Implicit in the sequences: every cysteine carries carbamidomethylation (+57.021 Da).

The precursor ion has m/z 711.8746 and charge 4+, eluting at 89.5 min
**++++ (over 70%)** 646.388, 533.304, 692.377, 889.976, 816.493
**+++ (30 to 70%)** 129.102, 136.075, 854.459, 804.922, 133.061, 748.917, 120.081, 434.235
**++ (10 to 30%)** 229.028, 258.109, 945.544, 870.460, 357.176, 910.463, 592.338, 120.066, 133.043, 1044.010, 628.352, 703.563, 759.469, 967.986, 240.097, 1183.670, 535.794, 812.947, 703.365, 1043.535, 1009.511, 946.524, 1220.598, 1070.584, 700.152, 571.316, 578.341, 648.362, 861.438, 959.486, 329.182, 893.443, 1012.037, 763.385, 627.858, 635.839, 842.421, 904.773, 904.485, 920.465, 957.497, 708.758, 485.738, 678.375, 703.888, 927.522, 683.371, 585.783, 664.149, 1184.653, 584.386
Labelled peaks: 120.066 y1, 120.081 b2-H2O²⁺, 133.043 Imm-C(cam), 357.176 int LQD, 434.235 y4, 533.304 y5, 535.794 b9²⁺, 571.316 b5, 592.338 b10²⁺, 627.858 b11²⁺, 646.388 y6, 683.371 b12-H2O²⁺, 692.377 b12²⁺, 748.917 b13²⁺, 759.469 y7, 812.947 b14²⁺, 816.493 y8, 870.460 b15²⁺, 927.522 y9-H2O, 945.544 y9, 957.497 b8, 1070.584 b9, 1183.670 b10, 1220.598 y11
Hits:
- KQNLSKEELIAELQDCEGLIVRSAT | 99%
PTMs: only the fixed ones
Mass error: -0.2 ppm
Share of listed intensity explained: 48%
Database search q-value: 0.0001
Source protein: D-3-phosphoglycerate dehydrogenase (PHGDH, O43175)
Position in protein: 33-57
Neutral mass: 2843.469 Da
Stretches of unproven order: K1-S5, K6-E8, R22-A24

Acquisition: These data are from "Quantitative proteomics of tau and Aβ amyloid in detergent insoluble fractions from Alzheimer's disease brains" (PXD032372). Origin (species): Homo sapiens. Experimental condition: material: frontal cortex; clinical group: Alzheimer's disease. Proteins were proteolysed with Lys-N. Spectra from Orbitrap Eclipse, fragmentation method HCD.